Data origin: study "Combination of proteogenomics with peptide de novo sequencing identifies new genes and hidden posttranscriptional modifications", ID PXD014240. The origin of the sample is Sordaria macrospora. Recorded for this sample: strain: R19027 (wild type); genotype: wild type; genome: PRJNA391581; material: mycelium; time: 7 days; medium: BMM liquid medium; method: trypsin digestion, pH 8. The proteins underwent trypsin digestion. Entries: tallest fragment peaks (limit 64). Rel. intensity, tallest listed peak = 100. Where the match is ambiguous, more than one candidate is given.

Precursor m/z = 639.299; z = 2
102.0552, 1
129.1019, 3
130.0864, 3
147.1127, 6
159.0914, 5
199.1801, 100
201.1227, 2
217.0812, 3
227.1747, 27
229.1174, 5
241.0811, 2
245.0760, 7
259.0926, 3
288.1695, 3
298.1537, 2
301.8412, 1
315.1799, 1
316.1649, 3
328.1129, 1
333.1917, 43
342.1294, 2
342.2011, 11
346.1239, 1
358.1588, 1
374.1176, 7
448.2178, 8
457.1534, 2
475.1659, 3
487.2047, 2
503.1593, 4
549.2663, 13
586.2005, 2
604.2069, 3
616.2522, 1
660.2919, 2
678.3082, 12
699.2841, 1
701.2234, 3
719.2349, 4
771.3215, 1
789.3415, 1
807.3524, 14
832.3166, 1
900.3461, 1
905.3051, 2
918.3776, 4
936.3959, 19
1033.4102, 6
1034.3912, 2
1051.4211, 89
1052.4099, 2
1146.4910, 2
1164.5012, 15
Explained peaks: 147.1127 = y1 +K; 333.1917 = y2 +W; 448.2178 = y3 +D; 549.2663 = y4 +T; 678.3082 = y5 +E; 807.3524 = y6 +E; 936.3959 = y7 +E; 1051.4211 = y8 +D; 1164.5012 = y9 +L; 227.1747 = b2 +LL; 342.2011 = b3 +D; 129.1019 = y1-H2O; 130.0864 = y1-NH3; 315.1799 = y2-H2O; 316.1649 = y2-NH3; 660.2919 = y5-H2O; 789.3415 = y6-H2O; 918.3776 = y7-H2O; 1033.4102 = y8-H2O; 1034.3912 = y8-NH3; 1146.4910 = y9-H2O; 199.1801 = a2; 201.1227 = internal-LD-CO; 217.0812 = internal-TD; 229.1174 = internal-LD; 241.0811 = internal-EE-H2O; 245.0760 = internal-DE; 259.0926 = internal-EE; 328.1129 = internal-ETD-H2O; 346.1239 = internal-ETD; 358.1588 = internal-LDE; 374.1176 = internal-DEE; 475.1659 = internal-EETD; 487.2047 = internal-LDEE; 503.1593 = internal-DEEE; 102.0552 = imm. E; 159.0914 = imm. W
Call: LLDEEETDWK
Match probability: 99%
Modifications: none
Share of listed intensity explained: 93%
Backbone bonds with an ion: 9 of 9
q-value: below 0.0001
Protein's organism: Sordaria macrospora
Neutral mass: 1276.583 Da
Order not fixed by the main ion series: none